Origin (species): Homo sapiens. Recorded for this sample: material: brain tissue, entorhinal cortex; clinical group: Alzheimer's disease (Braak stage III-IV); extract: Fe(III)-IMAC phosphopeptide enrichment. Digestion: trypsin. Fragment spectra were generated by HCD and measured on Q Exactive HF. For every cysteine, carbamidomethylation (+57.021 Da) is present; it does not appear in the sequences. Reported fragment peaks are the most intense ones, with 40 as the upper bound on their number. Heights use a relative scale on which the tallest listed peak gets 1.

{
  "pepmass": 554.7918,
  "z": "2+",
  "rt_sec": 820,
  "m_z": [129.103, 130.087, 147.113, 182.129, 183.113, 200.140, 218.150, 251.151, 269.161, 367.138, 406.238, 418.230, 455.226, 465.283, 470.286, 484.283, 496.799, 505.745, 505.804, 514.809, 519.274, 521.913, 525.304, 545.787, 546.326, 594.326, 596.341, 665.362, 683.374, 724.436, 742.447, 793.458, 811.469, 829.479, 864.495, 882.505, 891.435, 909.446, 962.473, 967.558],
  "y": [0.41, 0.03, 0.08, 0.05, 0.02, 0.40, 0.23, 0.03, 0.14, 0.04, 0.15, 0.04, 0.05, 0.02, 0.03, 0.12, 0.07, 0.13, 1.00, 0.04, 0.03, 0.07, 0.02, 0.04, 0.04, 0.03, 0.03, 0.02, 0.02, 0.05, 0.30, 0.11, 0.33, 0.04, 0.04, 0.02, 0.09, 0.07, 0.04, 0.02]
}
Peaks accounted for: y(1) +K = 147.113 | y(2) +A = 218.150 | y(4) +AE = 418.230 | y(5) +K = 546.326 | y(7) +PV = 742.447 | y(8) +S[Phospho] = 909.446 | y(8)++ = 455.226 | y(9)++ +K = 519.274 | b(2) +AK = 200.140 | b(3) +S[Phospho] = 367.138 | b(8) = 891.435 | b(9) +A = 962.473 | y(1)-H2O = 129.103 | y(1)-NH3 = 130.087 | y(7)-H2O = 724.436 | y(8)-H3PO4 = 811.469 | y(8)-H3PO4++ = 406.238 | y(9)-H3PO4++ = 470.286 | b(2)-H2O = 182.129 | b(2)-NH3 = 183.113 | b(3)-H3PO4 = 269.161 | b(5)-H3PO4 = 465.283 | b(8)-H3PO4 = 793.458 | b(9)-H3PO4 = 864.495 | precursor-H3PO4++ = 505.804 | precursor-H2O++ = 545.787 | internal-PVKAE = 525.304 | internal-PVKAEA = 596.341
Best candidate: AKS[Phospho]PVKAEAK (almost certain)
Formula: C45H82N13O17P; Calculated mass: 1107.5689 Da; Matched intensity: 87%; Cleavages seen: 7 of 9; Protein: Neurofilament heavy polypeptide (NEFH, P12036); Taxon: Homo sapiens